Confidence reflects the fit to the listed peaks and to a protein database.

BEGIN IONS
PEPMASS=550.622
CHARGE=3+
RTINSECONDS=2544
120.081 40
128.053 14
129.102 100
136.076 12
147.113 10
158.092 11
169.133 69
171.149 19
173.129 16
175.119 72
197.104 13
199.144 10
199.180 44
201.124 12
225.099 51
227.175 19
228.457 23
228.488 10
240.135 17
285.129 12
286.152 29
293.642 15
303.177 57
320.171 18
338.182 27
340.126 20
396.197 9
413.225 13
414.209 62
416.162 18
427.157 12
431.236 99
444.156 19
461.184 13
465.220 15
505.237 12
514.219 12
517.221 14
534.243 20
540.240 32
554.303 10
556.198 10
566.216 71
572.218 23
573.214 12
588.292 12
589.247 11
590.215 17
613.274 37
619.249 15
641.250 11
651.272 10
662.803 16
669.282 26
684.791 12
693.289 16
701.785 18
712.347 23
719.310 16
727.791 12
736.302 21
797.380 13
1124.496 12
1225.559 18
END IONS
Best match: LIVVTDSCGRVESSGK
Confidence: 0.90
Next best: none found
PTMs: none
Molecular formula: C68H120N20O25S
Calculated monoisotopic mass: 1648.8454 Da
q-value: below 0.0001
Stretches of unproven order: S7-G15
Interpreted peaks: 129.10 [y1-H2O]; 199.18 [a2]; 613.27 [y12++]; 712.35 [y14++]; 227.18 [b2]; 1225.56 [y12]; 662.80 [y13++]; 1124.50 [y11]; 588.29 [y6-H2O]; 505.24 [y10++]; 147.11 [y1]

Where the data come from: The sample was obtained from Homo sapiens. Experimental condition: strain: HEK-293T; material: nuclear extract; extract: mNeonGreen-Trap immunoprecipitation. Proteins were proteolysed with trypsin. For these measurements the instrument was Orbitrap Exploris 480 and fragmentation was done by HCD.